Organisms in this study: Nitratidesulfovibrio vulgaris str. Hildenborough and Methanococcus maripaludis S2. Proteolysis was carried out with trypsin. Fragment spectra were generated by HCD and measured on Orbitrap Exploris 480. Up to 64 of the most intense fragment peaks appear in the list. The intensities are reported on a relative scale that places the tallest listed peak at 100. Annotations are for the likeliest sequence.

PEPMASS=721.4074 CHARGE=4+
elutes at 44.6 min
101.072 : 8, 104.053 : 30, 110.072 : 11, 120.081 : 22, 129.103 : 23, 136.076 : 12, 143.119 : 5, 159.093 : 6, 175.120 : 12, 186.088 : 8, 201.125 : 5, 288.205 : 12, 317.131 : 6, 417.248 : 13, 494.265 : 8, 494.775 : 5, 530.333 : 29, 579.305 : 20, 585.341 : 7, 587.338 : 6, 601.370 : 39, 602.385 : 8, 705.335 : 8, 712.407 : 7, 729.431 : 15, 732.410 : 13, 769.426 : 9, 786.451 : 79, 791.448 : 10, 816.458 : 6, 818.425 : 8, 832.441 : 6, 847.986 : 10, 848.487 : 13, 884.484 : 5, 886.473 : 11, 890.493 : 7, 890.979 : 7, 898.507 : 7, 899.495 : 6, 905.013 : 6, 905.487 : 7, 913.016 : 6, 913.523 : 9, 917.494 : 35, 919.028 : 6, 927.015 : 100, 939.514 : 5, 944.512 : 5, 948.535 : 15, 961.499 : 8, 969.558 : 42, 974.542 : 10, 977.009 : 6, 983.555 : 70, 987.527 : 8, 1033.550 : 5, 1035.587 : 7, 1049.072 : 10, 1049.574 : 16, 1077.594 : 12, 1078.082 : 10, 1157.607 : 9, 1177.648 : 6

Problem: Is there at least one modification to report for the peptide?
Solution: Modifications to report: none.

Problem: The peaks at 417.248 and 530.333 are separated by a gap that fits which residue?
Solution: The distance between the peaks is 113.085, which fits the residue mass of leucine or isoleucine (L/I), 113.084.

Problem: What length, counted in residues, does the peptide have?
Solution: Residue count: 26.

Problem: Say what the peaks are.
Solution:
ion	m/z
b17++	927.015
y7	786.451
b18++	983.555
y5	601.370
y8	917.494
imm. M	104.053
y4	530.333
imm. F	120.081
b19++ isotope	1049.574
y6	729.431
y17++	948.535
b6	732.410
b15++ isotope	848.487
y3	417.248
y2	288.205
b20++	1077.594
y1	175.120
b8	886.473
b18-H2O++	974.542
b19++	1049.072
b15++	847.986
b14++	791.448
y7-NH3	769.426
b9	987.527
internal GQ	186.088
b9++	494.265
imm. Q	101.072
b5	585.341
y6-NH3	712.407
b16++	898.507
internal MGQ	317.131
y8-H2O	899.495
b2	201.125

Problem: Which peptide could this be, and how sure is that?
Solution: TVRVEFPGTPMRPLLTGIMGQALELR, firm

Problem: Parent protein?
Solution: Anaerobic glycerol-3-phosphate dehydrogenase, B subunit, putative (DVU_1939, Q72AQ3, Nitratidesulfovibrio vulgaris), residues 177 to 202.

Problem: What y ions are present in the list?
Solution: y1, y2, y3, y4, y5, y6, y7, y8 and y17.

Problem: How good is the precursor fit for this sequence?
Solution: The m/z calculates to 721.3990, so the error is +11.6 ppm.

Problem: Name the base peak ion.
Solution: The peak at m/z 927.015 comes from b17++, that is, the first 17 residues (TVRVEFPGTPMRPLLTG), charge 2+.